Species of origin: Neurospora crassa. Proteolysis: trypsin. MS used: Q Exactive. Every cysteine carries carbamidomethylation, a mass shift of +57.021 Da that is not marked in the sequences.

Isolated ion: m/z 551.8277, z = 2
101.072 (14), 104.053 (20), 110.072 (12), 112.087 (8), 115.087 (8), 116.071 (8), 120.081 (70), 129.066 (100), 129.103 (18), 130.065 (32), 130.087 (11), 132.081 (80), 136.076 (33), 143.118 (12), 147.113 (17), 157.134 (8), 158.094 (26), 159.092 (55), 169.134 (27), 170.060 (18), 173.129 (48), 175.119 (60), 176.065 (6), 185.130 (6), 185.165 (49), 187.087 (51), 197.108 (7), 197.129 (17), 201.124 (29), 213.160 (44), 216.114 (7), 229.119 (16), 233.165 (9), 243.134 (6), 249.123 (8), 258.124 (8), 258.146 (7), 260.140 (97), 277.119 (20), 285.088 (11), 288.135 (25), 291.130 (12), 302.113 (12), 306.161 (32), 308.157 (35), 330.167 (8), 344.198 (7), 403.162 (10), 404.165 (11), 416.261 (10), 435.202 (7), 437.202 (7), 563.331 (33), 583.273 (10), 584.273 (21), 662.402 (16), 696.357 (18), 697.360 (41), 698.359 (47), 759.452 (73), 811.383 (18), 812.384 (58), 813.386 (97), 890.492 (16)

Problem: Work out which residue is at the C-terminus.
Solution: R (arginine).

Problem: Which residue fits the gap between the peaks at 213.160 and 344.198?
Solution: Here the gap is 131.038, a match for methionine (M) with its residue mass of 131.040.

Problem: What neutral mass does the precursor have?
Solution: 1101.641 Da. Working: subtract the proton mass 1.00728 from the m/z, then multiply by 2.

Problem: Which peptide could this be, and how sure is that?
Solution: VLMPVFALGR, probability 0.99

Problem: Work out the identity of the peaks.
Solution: 104.053 [imm(M)] | 112.087 [imm(R-NH3)] | 120.081 [imm(F)] | 158.094 [y1-NH3] | 175.119 [y1] | 185.165 [a2] | 213.160 [b2] | 344.198 [b3] | 416.261 [y4] | 563.331 [y5] | 662.402 [y6] | 759.452 [y7] | 890.492 [y8]

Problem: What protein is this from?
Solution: Endoribonuclease ysh-1 (ysh-1, Q8WZS6), residues 252 to 261.